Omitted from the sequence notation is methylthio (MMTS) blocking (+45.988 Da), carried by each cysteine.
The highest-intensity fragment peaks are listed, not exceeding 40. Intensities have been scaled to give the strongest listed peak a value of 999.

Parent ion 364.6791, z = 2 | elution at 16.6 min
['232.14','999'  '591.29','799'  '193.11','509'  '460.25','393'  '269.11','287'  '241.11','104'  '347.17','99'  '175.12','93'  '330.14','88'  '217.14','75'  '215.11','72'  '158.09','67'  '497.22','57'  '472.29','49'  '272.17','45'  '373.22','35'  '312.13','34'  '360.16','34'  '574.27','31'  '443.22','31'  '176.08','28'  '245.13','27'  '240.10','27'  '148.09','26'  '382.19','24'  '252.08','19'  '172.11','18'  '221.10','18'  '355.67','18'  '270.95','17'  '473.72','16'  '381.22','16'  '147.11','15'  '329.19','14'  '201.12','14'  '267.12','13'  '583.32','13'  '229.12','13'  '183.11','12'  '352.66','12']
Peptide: no confident match
Precursor neutral mass: 727.344 Da

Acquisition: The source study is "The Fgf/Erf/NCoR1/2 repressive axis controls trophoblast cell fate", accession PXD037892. The sample was taken from Mus musculus. Recorded for this sample: strain: TSGFP trophoblast stem cell line; material: trophoblast stem cells; genotype: Tbl1x-3xFlag overexpression; treatment: PD0325901; dose: 3 µM; extract: anti-FLAG co-immunoprecipitation of nuclear extract, on-bead digest; method: Orbitrap Fusion Lumos. Digestion: trypsin. Peptides were fragmented with HCD.